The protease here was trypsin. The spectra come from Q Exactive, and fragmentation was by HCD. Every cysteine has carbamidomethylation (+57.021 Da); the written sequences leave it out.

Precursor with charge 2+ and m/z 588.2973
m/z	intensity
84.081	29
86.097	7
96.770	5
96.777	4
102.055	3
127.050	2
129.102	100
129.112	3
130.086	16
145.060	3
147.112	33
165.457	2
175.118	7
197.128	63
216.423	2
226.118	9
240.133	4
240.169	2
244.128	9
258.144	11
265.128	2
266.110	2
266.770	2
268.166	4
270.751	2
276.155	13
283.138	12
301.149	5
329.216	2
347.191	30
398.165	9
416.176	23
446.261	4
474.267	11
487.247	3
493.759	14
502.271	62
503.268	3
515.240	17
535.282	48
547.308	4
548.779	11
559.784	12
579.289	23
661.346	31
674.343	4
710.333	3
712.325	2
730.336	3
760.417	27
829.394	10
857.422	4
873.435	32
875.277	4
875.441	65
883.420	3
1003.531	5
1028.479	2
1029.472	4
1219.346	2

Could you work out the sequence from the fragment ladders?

For the precursor at m/z 588.2973 in charge state 2+, the neutral mass is 1174.580 Da.

For the y series, read from the C-terminus and start from water plus a proton (19.018):
y1 147.112: +128.094 = K
y2 276.155: +129.043 = E
y3 347.191: +71.036 = A
y4 446.261: +99.070 = V
y5 547.308: +101.047 = T
y6 661.346: +114.038 = N
y7 760.417: +99.071 = V
y8 875.441: +115.024 = D
y9 1003.531: +128.090 = K
Going from the last y ion to the whole peptide (MH+): 172.06 = a gap (could be D + G, in either order)

b ions read from the N-terminal end; the starting point is a proton (1.007):
b? 301.149: +300.142 = a gap (could be H + Y, or N + W, in either order)
b? 416.176: +115.027 = D
b? 515.240: +99.064 = V
b? 730.336: +215.096 = a gap (could be N + T, or Q + S, in either order)
b? 829.394: +99.058 = V
b? 1029.472: +200.078 = a gap (could be A + E, in either order)
Difference between MH+ less water and the last b ion: 128.10 = K

Reading, N- to C-terminus: (172.06 Da)KDVNTVAEK (unresolved stretches are given as masses).

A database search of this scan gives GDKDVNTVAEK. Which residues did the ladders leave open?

172.06: GD, 172.048 by calculation
Peptide mass: 1174.583 Da (calculated).

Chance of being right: 99%
Peak labels: {"129.102": "y1-H2O", "875.441": "y8", "502.271": "y9++", "147.112": "y1", "661.346": "y6", "347.191": "y3", "84.081": "imm. K-NH3", "760.417": "y7", "416.176": "b4", "579.289": "parent-H2O++", "515.240": "b5", "130.086": "y1-NH3", "493.759": "y9-NH3++", "276.155": "y2", "283.138": "b3-H2O", "559.784": "y10++", "258.144": "y2-H2O", "829.394": "b8", "244.128": "internal DK", "398.165": "b4-H2O", "301.149": "b3", "1003.531": "y9", "857.422": "y8-H2O", "446.261": "y4", "547.308": "y5", "1029.472": "b10", "145.060": "a2", "883.420": "b9-NH3", "487.247": "a5", "102.055": "imm. E", "730.336": "b7", "712.325": "b7-H2O"}